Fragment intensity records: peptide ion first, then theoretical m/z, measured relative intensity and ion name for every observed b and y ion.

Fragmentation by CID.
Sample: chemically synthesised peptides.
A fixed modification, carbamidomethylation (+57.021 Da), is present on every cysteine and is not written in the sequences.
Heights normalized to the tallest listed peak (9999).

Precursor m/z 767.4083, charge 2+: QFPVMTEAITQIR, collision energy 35
276.134,907 <b2>
288.203,1272 <y2>
351.219,191 <y6(2+)>
373.187,355 <b3>
416.262,1191 <y3>
466.264,218 <y8(2+)>
472.255,503 <b4>
517.309,6357 <y4>
581.318,287 <y10(2+)>
603.296,742 <b5>
629.845,9999 <y11(2+)>
630.393,9999 <y5>
701.430,3523 <y6>
703.379,1942 <y12(2+)>
704.344,852 <b6>
830.473,3130 <y7>
833.386,453 <b7>
904.423,650 <b8>
931.521,4794 <y8>
1017.507,1926 <b9>
1062.561,2573 <y9>
1118.555,112 <b10>
1161.630,522 <y10>
1246.614,914 <b11>
1258.682,7265 <y11>
1359.698,920 <b12>
1405.751,321 <y12>

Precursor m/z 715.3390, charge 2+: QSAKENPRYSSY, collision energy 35
216.098,177 <b2>
269.113,997 <y2>
287.135,516 <b3>
356.145,131 <y3>
378.188,6 <b7(2+)>
386.685,25 <y6(2+)>
415.230,239 <b4>
456.238,129 <b8(2+)>
508.228,2020 <y8(2+)>
519.209,403 <y4>
537.770,234 <b9(2+)>
544.273,235 <b5>
572.275,2411 <y9(2+)>
581.286,705 <b10(2+)>
607.794,5185 <y10(2+)>
624.802,2593 <b11(2+)>
651.310,1835 <y11(2+)>
658.315,620 <b6>
675.310,814 <y5>
755.368,266 <b7>
772.362,9667 <y6>
886.405,9999 <y7>
911.469,320 <b8>
1015.448,7680 <y8>
1074.533,78 <b9>
1143.543,1903 <y9>
1161.565,27 <b10>
1214.580,1860 <y10>
1248.597,24 <b11>
1301.612,72 <y11>

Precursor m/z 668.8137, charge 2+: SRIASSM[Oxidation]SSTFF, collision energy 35
244.140,496 <b2>
313.155,2959 <y2>
357.224,463 <b3>
375.184,114 <b7(2+)>
414.202,449 <y3>
418.700,190 <b8(2+)>
428.262,1988 <b4>
462.216,159 <b9(2+)>
501.234,294 <y4>
512.740,824 <b10(2+)>
515.294,1426 <b5>
586.274,9999 <b11(2+)>
588.266,567 <y5>
602.326,576 <b6>
625.298,103 <y11(2+)>
735.302,248 <y6>
749.361,1831 <b7>
822.334,668 <y7>
836.393,1985 <b8>
909.366,1001 <y8>
923.425,1891 <b9>
980.403,305 <y9>
1024.473,5092 <b10>
1093.487,409 <y10>
1171.541,1045 <b11>

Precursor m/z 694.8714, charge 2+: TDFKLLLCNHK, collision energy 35
217.082,138 <b2>
284.172,155 <y2>
303.168,24 <b5(2+)>
336.168,46 <y5(2+)>
359.710,12 <b6(2+)>
364.150,567 <b3>
392.710,33 <y6(2+)>
398.215,357 <y3>
416.252,28 <b7(2+)>
449.252,118 <y7(2+)>
492.245,507 <b4>
496.268,145 <b8(2+)>
513.300,879 <y8(2+)>
553.289,47 <b9(2+)>
558.245,1924 <y4>
586.834,9999 <y9(2+)>
605.329,1811 <b5>
621.819,603 <b10(2+)>
644.348,292 <y10(2+)>
671.329,3191 <y5>
718.413,1398 <b6>
784.413,3994 <y6>
831.497,1455 <b7>
897.497,4030 <y7>
991.528,419 <b8>
1025.592,465 <y8>
1105.571,256 <b9>
1172.661,132 <y9>
1242.630,465 <b10>
1287.688,2 <y10>

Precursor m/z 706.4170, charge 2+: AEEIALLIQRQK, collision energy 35
201.087,353 <b2>
275.171,254 <y2>
330.130,2392 <b3>
393.253,161 <y6(2+)>
431.272,3015 <y3>
443.214,1289 <b4>
449.795,471 <y7(2+)>
485.314,1446 <y8(2+)>
514.251,2624 <b5>
541.856,3159 <y9(2+)>
559.331,5873 <y4>
569.335,480 <b10(2+)>
606.377,5253 <y10(2+)>
627.335,4040 <b6>
633.364,398 <b11(2+)>
670.898,979 <y11(2+)>
672.415,9999 <y5>
740.419,3198 <b7>
785.499,8979 <y6>
853.503,1209 <b8>
898.583,6879 <y7>
969.620,7177 <y8>
981.562,306 <b9>
1082.704,840 <y9>
1137.663,2146 <b10>
1211.747,542 <y10>
1265.721,1429 <b11>

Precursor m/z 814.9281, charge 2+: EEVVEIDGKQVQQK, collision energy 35
259.092,693 <b2>
275.171,513 <y2>
358.161,1418 <b3>
403.230,821 <y3>
408.240,283 <y7(2+)>
457.229,1163 <b4>
465.754,255 <y8(2+)>
500.253,83 <b9(2+)>
502.298,1571 <y4>
522.296,1000 <y9(2+)>
564.283,124 <b10(2+)>
586.272,2235 <b5>
586.817,2585 <y10(2+)>
630.357,2206 <y5>
636.351,5307 <y11(2+)>
685.886,6537 <y12(2+)>
699.356,1448 <b6>
741.875,902 <b13(2+)>
750.407,2250 <y13(2+)>
758.452,1046 <y6>
815.473,28 <y7>
871.404,342 <b8>
930.500,9999 <y8>
999.499,529 <b9>
1043.584,6157 <y9>
1127.558,1224 <b10>
1172.627,6083 <y10>
1226.626,2115 <b11>
1271.695,2121 <y11>
1354.685,1422 <b12>
1370.764,155 <y12>
1482.743,493 <b13>
1499.806,32 <y13>

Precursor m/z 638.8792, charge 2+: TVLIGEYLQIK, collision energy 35
201.123,1200 <b2>
260.197,540 <y2>
314.207,3469 <b3>
388.255,1277 <y3>
397.226,23 <y6(2+)>
427.292,2376 <b4>
482.279,143 <y8(2+)>
484.313,351 <b5>
501.340,1174 <y4>
538.821,5981 <y9(2+)>
588.355,58 <y10(2+)>
613.356,574 <b6>
664.403,1097 <y5>
776.419,709 <b7>
793.445,1280 <y6>
850.467,9999 <y7>
889.503,1182 <b8>
963.551,3796 <y8>
1017.562,801 <b9>
1076.635,4289 <y9>
1130.646,956 <b10>

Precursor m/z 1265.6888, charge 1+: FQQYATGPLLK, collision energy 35
373.281,65 <y3>
404.193,389 <b3>
470.334,4621 <y4>
527.355,7153 <y5>
567.256,546 <b4>
628.403,9999 <y6>
638.293,776 <b5>
699.440,5654 <y7>
739.341,837 <b6>
796.362,830 <b7>
862.503,4655 <y8>
893.415,318 <b8>
990.562,2539 <y9>
1006.499,1670 <b9>
1118.620,460 <y10>
1119.583,3632 <b10>